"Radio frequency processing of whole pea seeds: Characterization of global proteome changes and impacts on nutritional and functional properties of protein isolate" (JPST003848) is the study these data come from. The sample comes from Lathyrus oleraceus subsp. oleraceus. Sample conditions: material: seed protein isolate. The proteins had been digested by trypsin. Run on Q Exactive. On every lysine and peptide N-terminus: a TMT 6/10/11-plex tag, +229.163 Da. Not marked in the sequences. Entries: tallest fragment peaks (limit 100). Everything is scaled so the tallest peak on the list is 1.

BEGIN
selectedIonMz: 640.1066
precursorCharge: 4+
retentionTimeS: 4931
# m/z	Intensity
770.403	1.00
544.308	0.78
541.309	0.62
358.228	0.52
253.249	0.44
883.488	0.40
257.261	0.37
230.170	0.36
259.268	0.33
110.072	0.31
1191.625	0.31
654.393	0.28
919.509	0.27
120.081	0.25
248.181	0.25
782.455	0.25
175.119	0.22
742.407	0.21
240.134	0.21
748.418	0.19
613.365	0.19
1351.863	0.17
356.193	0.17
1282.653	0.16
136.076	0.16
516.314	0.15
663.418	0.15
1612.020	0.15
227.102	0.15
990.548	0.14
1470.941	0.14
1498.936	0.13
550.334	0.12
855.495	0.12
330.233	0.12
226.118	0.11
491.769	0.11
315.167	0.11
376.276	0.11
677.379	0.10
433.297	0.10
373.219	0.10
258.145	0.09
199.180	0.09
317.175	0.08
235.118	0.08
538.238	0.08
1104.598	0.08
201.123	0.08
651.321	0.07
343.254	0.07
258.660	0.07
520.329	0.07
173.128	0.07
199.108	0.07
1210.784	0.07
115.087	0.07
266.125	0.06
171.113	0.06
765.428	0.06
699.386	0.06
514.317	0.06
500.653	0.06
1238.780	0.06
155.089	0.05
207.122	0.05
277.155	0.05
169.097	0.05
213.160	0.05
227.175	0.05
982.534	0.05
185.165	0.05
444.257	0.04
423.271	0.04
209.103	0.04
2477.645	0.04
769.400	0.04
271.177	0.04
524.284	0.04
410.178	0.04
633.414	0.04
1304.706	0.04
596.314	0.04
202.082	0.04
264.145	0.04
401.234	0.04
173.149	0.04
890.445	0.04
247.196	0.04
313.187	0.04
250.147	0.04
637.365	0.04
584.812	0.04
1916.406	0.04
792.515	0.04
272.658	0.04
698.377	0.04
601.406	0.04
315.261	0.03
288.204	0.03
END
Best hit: QWPELIGSLLSNAHQLPAPTR
Confidence: firm, 99%
Modified residues: only the fixed ones; Formula: C113[13C]4H186N31[15N]O32; Calculated monoisotopic mass: 2556.4015 Da; Error: -1.7 ppm; Intensity explained: 60%; Backbone bonds with an ion: 15 of 20; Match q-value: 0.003; Taxon: Pisum sativum; Neutral mass: 2556.397 Da; Residues the ladder does not order: P3-E4, I6-L9, P19-T20
Peak assignments: 110.072 (Imm-H), 169.097 (internal PA), 171.113 (internal IG), 173.128 (internal SL-28), 175.119 (y1), 199.108 (internal PT), 199.180 (internal LI-28), 201.123 (internal SL), 202.082 (internal SN), 209.103 (internal AH), 227.102 (internal PE), 227.175 (internal LI), 230.170 (cleaved tag), 240.134 (internal IGS-18), 258.145 (internal IGS), 266.125 (internal HQ), 315.167 (internal LSN), 330.233 (a1), 356.193 (y3-17), 358.228 (b1), 373.219 (y3), 410.178 (internal SNAH), 444.257 (y4), 516.314 (a2), 524.284 (y5-17), 541.309 (y5), 544.308 (b2), 596.314 (y11^2+), 613.365 (a3), 637.365 (y6-17), 654.393 (y6), 742.407 (a4), 765.428 (y7-17), 770.403 (b4), 782.455 (y7), 855.495 (a5), 883.488 (b5), 919.509 (y8), 990.548 (y9), 1104.598 (y10), 1191.625 (y11), 1304.706 (y12)